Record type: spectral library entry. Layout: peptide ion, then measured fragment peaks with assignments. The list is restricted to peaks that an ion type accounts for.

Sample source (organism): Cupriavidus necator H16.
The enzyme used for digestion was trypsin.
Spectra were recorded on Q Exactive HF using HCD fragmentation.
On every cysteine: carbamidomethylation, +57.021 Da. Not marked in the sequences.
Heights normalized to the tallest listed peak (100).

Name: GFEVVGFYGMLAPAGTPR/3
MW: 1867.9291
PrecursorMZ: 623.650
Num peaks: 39
129.102 4 internal-VG-CO
136.076 11 Y immonium
141.102 5 internal-AP-CO
157.097 3 internal-VG
169.097 6 internal-AP
175.119 3 y1
177.102 32 a2
201.124 3 internal-EV-CO
205.097 27 b2
229.118 4 internal-EV
255.145 5 y2-NH3
256.165 6 internal-VVG
272.172 4 y2
299.669 38 y6^2+
304.165 3 internal-VGF
327.166 2 internal-PAGT
334.140 24 b3
335.188 3 y7^2+
352.133 2 internal-YGM
368.160 3 internal-GFY
405.213 4 a4
425.183 2 internal-GFYG
430.240 13 y4
433.207 13 b4
501.278 19 y5
504.281 2 a5
532.276 4 b5
580.321 5 y6-H2O
581.305 3 y6-NH3
598.330 100 y6
669.367 31 y7
736.366 3 b7
782.452 17 y8
913.492 4 y9
938.438 2 b9-H2O
956.449 5 b9
970.513 14 y10
1087.492 3 b10
1133.576 5 y11
Certainty: 99%

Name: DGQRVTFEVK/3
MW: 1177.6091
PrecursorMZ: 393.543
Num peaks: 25
84.045 39 E-H2O immonium
84.081 23 K-NH3 immonium
88.040 100 a1
102.055 55 E immonium
112.087 8 R-NH3 immonium
120.081 49 F immonium
129.102 39 y1-H2O
130.087 24 y1-NH3
145.061 20 a2
147.113 49 y1
173.056 13 b2
220.106 9 b4-H2O^2+
229.112 11 b4^2+
246.182 66 y2
357.213 28 y3-H2O
375.224 16 y3
378.166 14 internal-TFE
439.205 15 b4-H2O
439.759 12 y7^2+
457.216 19 b4
503.787 17 y8^2+
522.293 47 y4
532.299 30 y9^2+
556.286 9 b5
623.341 25 y5
Certainty: 99%

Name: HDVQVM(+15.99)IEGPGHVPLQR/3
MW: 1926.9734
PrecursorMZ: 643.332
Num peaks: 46
175.119 12 y1
228.134 4 internal-VQ
237.134 5 internal-HV
253.093 53 b2
290.149 11 b5^2+
334.151 9 b3-H2O
352.162 12 b3
363.665 20 b6^2+
375.225 8 y6^2+
452.261 15 y8^2+
480.221 16 b4
480.772 32 y9^2+
513.315 100 y4
545.294 6 y10^2+
551.295 5 a5
579.289 24 b5
601.835 4 y11^2+
612.383 27 y5
621.999 49 parent-CH4SO^3+
637.330 7 parent-H2O^3+
637.661 10 parent-NH3^3+
658.807 19 b12^2+
662.324 5 b6-CH4SO
675.355 5 y12^2+
692.890 5 y13-CH4SO^2+
708.339 7 b13^2+
724.888 4 y13^2+
726.324 21 b6
749.443 8 y6
756.922 5 y14-CH4SO^2+
780.404 4 y14-NH3^2+
788.916 4 y14^2+
806.457 14 y7
838.455 9 y15^2+
838.952 10 y15^2+ M+1
839.409 5 b7
863.965 5 y16-CH4SO^2+
864.468 6 y16-CH4SO^2+ M+1
895.964 8 y16^2+
896.467 10 y16^2+ M+1
903.515 19 y8
960.538 40 y9
968.450 10 b8
1089.580 15 y10
1179.547 7 b11
1202.665 7 y11
Certainty: 99%

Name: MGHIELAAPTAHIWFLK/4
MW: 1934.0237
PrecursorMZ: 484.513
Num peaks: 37
147.113 30 y1
171.113 12 internal-PT-CO
181.097 11 internal-PT-H2O
185.129 9 internal-LA
195.088 27 internal-GH
199.108 8 internal-PT
251.150 6 internal-HI
260.197 19 y2
284.631 7 b5^2+
308.171 10 internal-GHI
326.128 32 b3
371.547 27 y9^3+
403.231 7 y14^4+
407.204 16 internal-PTAH
407.265 13 y3
411.217 7 a4
422.247 15 y6^2+
437.213 13 internal-GHIE
439.212 15 b4
457.766 9 y7^2+
508.291 18 y8^2+
520.288 11 internal-PTAHI
540.259 6 a5
556.816 100 y9^2+
568.255 56 b5
592.335 22 y10^2+
593.344 34 y4
627.852 6 y11^2+
681.339 37 b6
706.366 8 internal-PTAHIW
706.429 20 y5
724.382 7 a7
752.376 36 b7
843.487 22 y6
914.526 22 y7
1015.572 23 y8
1112.626 17 y9
Certainty: 99%

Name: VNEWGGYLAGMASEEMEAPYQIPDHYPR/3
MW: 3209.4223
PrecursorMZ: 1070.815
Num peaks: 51
226.082 5 internal-NE-H2O
244.093 16 internal-NE
272.172 22 y2
278.114 4 internal-GGY
315.166 4 a3
326.135 11 b3-NH3
343.161 58 b3
389.182 10 internal-PYQ
412.161 6 internal-NEW-H2O
430.172 9 internal-NEW
435.235 13 y3
501.246 7 a4
529.243 7 b4
569.236 4 b5-NH3
572.294 29 y4
586.263 8 b5
643.324 13 y10^2+
678.839 6 y11^2+
778.353 4 a7
784.374 100 y6
789.322 9 b7-NH3
806.349 6 b7
897.459 20 y7
902.407 5 b8-NH3
919.430 5 b8
981.434 6 y16^2+
990.471 4 b9
1016.955 9 y17^2+
1025.518 9 y8
1082.487 4 y18^2+
1110.988 23 y19^2+
1146.508 24 y20^2+
1188.584 7 y9
1203.050 19 y21^2+
1284.581 7 y22^2+
1285.633 99 y10
1313.095 10 y23^2+
1313.595 21 y23^2+ M+1
1333.097 4 y24-NH3^2+
1341.603 37 y24^2+
1356.671 33 y11
1434.642 16 y25^2+
1485.712 14 y12
1499.165 4 y26^2+
1499.665 9 y26^2+ M+1
1616.755 11 y13
1745.800 8 y14
1874.855 5 y15
1961.871 8 y16
2032.913 6 y17
2220.977 5 y19
Certainty: 99%

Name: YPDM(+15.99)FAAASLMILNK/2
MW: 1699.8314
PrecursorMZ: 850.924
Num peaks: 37
120.081 36 F immonium
129.102 82 y1-H2O
130.086 18 y1-NH3
136.076 45 Y immonium
147.113 34 y1
191.118 12 internal-FA-CO
213.087 21 internal-PD
219.113 15 internal-FA
228.135 11 internal-LN
233.129 29 a2
244.129 26 y2-NH3
261.123 18 b2
261.156 100 y2
357.213 13 y3-NH3
360.122 28 internal-PDM(+15.99)
374.240 78 y3
376.151 30 b3
487.324 33 y4
507.190 16 internal-PDM(+15.99)F
523.187 23 b4
578.225 19 internal-PDM(+15.99)FA
618.366 19 y5
737.392 12 y14-CH4SO^2+
769.389 30 y14^2+
818.482 28 y7
818.923 31 parent-CH4SO^2+
889.518 38 y8
952.388 19 b9-H2O
960.555 54 y9
970.395 13 b9
1031.594 53 y10
1083.483 33 b10
1178.665 27 y11
1214.522 33 b11
1327.606 13 b12
1376.726 16 y13-CH4SO
1440.719 17 y13
Certainty: 99%